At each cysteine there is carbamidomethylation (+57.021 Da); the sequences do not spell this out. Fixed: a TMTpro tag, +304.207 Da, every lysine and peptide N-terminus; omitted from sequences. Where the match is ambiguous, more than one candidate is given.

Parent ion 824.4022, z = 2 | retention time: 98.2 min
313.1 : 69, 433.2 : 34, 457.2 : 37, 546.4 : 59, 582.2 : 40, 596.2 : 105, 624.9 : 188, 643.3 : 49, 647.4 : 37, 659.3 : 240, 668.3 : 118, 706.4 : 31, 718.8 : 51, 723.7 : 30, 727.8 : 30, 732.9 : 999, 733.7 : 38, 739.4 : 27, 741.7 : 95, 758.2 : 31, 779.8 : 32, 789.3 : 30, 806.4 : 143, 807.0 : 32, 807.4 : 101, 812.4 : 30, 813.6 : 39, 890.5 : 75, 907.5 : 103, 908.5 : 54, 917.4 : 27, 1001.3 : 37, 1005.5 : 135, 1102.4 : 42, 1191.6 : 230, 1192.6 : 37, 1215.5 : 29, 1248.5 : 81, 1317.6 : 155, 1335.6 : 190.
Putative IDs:
  QITDQDWGSFF (99%)
Mods: only the fixed ones
Molecular formula: C70[13C]7H107N15[15N]2O23
Error: -0.2 ppm
Explained intensity: 34%
Backbone bonds with an ion: 8 of 10
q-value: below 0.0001
Taxon: Streptomyces formicae
Ions assigned:
1191.6: b7
1335.6: b9
1317.6: b9-H2O
1005.5: b6
1248.5: b8
890.5: b5
313.1: y2
546.4: b2
643.3: y5
1102.4: y9
1192.6: b7 iso1
457.2: y4
647.4: b3
1001.3: y8
433.2: b1
758.2: y6
1215.5: y10

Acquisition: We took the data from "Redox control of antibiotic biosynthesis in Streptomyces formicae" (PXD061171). The sample originates from Streptomyces formicae. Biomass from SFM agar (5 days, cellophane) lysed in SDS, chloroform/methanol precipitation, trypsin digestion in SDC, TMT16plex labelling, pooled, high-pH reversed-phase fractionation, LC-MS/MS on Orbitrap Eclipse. Experimental condition: material: whole-cell biomass; medium: SFM agar; time: 5 days growth. The protease used was trypsin. Note that the data were acquired on Orbitrap Eclipse with CID fragmentation. Fragment m/z values are accurate only to about 0.5.